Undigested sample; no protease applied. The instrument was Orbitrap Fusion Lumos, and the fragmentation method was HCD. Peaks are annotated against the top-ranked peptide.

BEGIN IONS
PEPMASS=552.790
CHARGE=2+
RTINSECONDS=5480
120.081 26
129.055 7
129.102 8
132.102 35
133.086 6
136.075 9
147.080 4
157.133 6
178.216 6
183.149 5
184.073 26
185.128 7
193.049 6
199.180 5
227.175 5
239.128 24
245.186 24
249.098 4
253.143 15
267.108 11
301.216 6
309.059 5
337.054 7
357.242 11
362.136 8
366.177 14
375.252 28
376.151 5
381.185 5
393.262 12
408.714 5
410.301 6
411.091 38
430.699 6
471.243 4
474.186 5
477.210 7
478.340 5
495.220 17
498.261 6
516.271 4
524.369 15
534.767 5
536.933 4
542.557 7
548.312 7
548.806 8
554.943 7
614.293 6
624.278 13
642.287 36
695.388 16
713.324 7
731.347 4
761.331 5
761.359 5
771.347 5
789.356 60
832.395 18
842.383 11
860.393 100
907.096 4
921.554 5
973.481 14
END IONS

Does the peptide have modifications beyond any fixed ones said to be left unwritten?
None.

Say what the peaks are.
120.081: Imm-F
132.102: y1
157.133: int(AL-CO)
185.128: int(AL)
227.175: y2-H2O
245.186: y2
249.098: b2-H2O
267.108: b2
366.177: b3
430.699: b7++
477.210: b4-H2O
495.220: b4
614.293: a5
624.278: b5-H2O
642.287: b5
761.359: a6
771.347: b6-H2O
789.356: b6
832.395: a7
842.383: b7-H2O
860.393: b7
973.481: b8

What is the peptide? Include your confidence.
EHVEFFALL (99%)

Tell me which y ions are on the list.
y1 and y2.

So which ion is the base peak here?
The signal at m/z 860.393 is annotated b7: the first 7 residues (EHVEFFA), charge 1+.

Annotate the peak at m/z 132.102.
m/z 132.102 represents y1, namely the last residue (L), charge 1+.

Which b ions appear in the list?
b2, b3, b4, b5, b6, b7 and b8.